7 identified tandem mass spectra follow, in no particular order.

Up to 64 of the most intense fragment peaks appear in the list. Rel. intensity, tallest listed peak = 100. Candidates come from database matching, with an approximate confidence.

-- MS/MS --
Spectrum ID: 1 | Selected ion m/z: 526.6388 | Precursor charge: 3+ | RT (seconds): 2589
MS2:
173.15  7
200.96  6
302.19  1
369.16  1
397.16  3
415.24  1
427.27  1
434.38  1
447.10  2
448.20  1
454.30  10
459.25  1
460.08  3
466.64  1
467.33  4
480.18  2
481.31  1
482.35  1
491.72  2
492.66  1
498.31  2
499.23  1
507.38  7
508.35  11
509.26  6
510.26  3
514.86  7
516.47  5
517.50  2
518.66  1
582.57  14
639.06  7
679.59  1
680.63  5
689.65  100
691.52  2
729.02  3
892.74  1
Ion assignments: 173.15 [a2]; 397.16 [b4-H2O]; 454.30 [y12-H2O^3]; 460.08 [y12^3]; 582.57 [y10^2]; 639.06 [y11^2]; 680.63 [y12-H2O^2]; 689.65 [y12^2]
Rank 1: SITLTGINVYNVKR
Confidence: high, 90%
Next best: n/a
PTMs: none | Theoretical neutral mass: 1576.8937 Da | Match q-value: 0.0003 | Species: Trypanosoma brucei | Precursor neutral mass: 1576.895 Da

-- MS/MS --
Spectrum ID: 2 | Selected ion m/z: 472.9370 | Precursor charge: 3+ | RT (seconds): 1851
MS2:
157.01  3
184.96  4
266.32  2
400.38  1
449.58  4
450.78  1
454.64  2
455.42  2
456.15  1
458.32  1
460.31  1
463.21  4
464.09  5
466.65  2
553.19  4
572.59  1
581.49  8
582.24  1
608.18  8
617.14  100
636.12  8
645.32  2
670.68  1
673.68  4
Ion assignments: 157.01 [a2]; 184.96 [b2]; 449.58 [y11^3]; 581.49 [y9^2]; 617.14 [y10^2]; 636.12 [b11^2]; 673.68 [y11^2]
Rank 1: ALAYRPVDRVEK
Confidence: high, 90%
Next best: n/a
PTMs: none | Theoretical neutral mass: 1415.7885 Da | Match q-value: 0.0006 | Precursor neutral mass: 1415.789 Da

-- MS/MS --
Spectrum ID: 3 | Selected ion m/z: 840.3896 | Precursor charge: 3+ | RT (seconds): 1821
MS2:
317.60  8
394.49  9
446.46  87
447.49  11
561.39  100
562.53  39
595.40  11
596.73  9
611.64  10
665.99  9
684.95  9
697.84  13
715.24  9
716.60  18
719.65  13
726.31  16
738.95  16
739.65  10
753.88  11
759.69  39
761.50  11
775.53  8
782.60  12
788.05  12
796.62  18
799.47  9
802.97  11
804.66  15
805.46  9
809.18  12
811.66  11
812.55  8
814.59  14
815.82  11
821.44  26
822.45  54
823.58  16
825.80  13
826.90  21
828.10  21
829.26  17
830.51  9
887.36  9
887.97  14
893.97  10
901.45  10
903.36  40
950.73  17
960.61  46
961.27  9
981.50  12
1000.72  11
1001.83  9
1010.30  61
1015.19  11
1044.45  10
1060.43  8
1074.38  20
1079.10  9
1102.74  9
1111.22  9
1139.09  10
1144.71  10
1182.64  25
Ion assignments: 595.40 [y11^2]; 665.99 [b12^2]; 715.24 [b6]; 738.95 [y14^2]; 759.69 [y21^3]; 796.62 [y15^2]; 903.36 [y17^2]; 960.61 [y18^2]; 1010.30 [y19^2]; 1044.45 [b19^2]; 1074.38 [y20^2]
Rank 1: NEEKVDNVDTADNTRVTEGDAAR
Confidence: very high, 99%
Next best: n/a
PTMs: none | Theoretical neutral mass: 2518.1532 Da | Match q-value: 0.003 | Species: Trypanosoma brucei | Precursor neutral mass: 2518.147 Da

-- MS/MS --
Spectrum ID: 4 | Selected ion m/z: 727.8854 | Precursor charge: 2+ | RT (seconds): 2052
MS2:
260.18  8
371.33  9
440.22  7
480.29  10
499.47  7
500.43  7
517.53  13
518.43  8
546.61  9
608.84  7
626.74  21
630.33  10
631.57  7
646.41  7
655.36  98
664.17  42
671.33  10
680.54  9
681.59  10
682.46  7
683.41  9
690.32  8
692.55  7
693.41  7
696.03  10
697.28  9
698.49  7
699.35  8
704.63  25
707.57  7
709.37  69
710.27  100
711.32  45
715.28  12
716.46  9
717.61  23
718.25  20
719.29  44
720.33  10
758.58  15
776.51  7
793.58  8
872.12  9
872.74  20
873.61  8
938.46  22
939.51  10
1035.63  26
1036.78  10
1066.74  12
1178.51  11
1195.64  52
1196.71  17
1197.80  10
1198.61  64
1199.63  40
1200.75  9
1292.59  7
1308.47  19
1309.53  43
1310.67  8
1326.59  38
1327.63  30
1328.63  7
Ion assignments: 260.18 [y2]; 499.47 [y4-H2O]; 500.43 [y4-NH3]; 517.53 [y4]; 630.33 [y5]; 664.17 [y10^2]; 719.29 [parent-H2O^2]; 758.58 [y6]; 872.74 [y7]; 873.61 [y7+i]; 938.46 [b7]; 939.51 [b7+i]; 1035.63 [y8]; 1036.78 [y8+i]; 1066.74 [b8]; 1178.51 [b9-NH3]; 1195.64 [b9]; 1196.71 [b9+i]; 1198.61 [y9]; 1199.63 [y9+i]; 1326.59 [y10]; 1327.63 [y10+i]
Rank 1: KQYYNQIQELK
Confidence: very high, 99%
Next best: n/a
PTMs: none | Theoretical neutral mass: 1453.7565 Da | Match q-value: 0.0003 | Species: Trypanosoma brucei | Precursor neutral mass: 1453.756 Da

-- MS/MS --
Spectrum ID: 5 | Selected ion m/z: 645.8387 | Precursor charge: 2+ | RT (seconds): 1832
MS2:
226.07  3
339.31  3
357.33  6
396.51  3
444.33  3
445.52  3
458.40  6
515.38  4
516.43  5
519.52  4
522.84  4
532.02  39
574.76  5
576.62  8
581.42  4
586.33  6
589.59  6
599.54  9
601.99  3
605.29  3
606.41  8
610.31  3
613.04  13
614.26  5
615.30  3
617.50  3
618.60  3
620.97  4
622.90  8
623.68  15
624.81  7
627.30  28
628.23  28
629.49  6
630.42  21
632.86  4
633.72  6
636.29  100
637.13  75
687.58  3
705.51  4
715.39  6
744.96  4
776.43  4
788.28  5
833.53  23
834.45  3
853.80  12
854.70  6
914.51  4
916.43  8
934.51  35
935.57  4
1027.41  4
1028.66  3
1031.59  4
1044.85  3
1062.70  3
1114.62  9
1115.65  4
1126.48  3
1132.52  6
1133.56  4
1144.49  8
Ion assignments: 339.31 [b3-H2O]; 357.33 [b3]; 458.40 [b4]; 515.38 [b5]; 519.52 [y4]; 532.02 [y10^2]; 586.33 [b6]; 705.51 [y6]; 715.39 [b7]; 776.43 [y7]; 833.53 [y8]; 834.45 [y8+i]; 916.43 [y9-H2O]; 934.51 [y9]; 935.57 [y9+i]; 1031.59 [b10]; 1062.70 [y10]; 1144.49 [b11]
Rank 1: LDKTGAEGQMLK
Confidence: very high, 99%
Next best: n/a
PTMs: none | Theoretical neutral mass: 1289.6649 Da | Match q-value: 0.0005 | Species: Trypanosoma brucei | Precursor neutral mass: 1289.663 Da

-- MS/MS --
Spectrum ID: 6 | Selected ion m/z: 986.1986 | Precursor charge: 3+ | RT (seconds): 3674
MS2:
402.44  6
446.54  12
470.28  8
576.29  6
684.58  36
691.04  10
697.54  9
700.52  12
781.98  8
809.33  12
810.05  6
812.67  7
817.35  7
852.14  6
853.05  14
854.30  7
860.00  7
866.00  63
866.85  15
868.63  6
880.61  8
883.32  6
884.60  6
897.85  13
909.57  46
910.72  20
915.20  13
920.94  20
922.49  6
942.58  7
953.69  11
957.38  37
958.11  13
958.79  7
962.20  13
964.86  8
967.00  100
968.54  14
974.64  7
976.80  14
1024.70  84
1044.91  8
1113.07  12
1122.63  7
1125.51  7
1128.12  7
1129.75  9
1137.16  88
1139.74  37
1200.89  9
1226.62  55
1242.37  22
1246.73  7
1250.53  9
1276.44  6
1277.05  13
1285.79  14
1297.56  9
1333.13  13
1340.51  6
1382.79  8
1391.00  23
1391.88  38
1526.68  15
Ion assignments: 684.58 [y6]; 812.67 [y7]; 866.00 [b16^2]; 909.57 [b17^2]; 958.11 [b18-H2O^2]; 967.00 [b18^2]; 976.80 [b9]; 1024.70 [y9]; 1122.63 [y10-NH3]; 1137.16 [b21^2]; 1139.74 [y10]; 1226.62 [y11]; 1242.37 [b23^2]; 1277.05 [b24-H2O^2]; 1285.79 [b24^2]; 1382.79 [b26-H2O^2]; 1391.00 [b13]; 1391.88 [b26^2]
Rank 1: DIALQHNAIPAFVNLISDPDQPLSIVR
Confidence: high, 90%
Next best: n/a
PTMs: none | Theoretical neutral mass: 2955.5818 Da | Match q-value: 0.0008 | Species: Trypanosoma brucei | Precursor neutral mass: 2955.574 Da

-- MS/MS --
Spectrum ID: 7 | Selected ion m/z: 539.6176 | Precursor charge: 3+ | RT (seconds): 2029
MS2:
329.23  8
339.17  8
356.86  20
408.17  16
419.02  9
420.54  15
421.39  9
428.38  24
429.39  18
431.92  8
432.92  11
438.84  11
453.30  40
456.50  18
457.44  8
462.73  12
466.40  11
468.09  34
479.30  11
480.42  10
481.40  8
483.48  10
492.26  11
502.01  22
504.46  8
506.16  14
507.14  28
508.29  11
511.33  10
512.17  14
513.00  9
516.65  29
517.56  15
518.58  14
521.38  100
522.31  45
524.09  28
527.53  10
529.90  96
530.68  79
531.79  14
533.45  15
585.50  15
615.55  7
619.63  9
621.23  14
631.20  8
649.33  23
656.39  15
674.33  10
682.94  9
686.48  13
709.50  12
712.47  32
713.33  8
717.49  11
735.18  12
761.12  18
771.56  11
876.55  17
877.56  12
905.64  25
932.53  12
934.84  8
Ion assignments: 329.23 [a3]; 339.17 [b3-H2O]; 453.30 [b8^2]; 502.01 [b9^2]; 615.55 [y5]; 631.20 [y11^2]; 712.47 [y6]; 713.33 [y6+i]; 905.64 [b8]
Rank 1: IDKESGFQPVVNQR
Confidence: high, 90%
Next best: n/a
PTMs: none | Theoretical neutral mass: 1615.8318 Da | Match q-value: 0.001 | Species: Trypanosoma brucei | Precursor neutral mass: 1615.831 Da

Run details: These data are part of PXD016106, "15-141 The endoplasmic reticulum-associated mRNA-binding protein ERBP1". Sample: Trypanosoma brucei. The study characterises the Trypanosoma brucei ER-associated mRNA-binding protein ERBP1. Proteins co-purifying with TAP-tagged ERBP1 from bloodstream-form cells were identified by LC-MS in three independent experiments, with TAP-GFP cell lines as control. The sample: material: bloodstream-form cells, affinity-purified protein complexes; extract: tandem affinity purification eluate. Enzymatic digestion was performed using trypsin. The measurements used LTQ Orbitrap as the mass spectrometer and CID for fragmentation. Fragment m/z values are accurate only to about 0.5.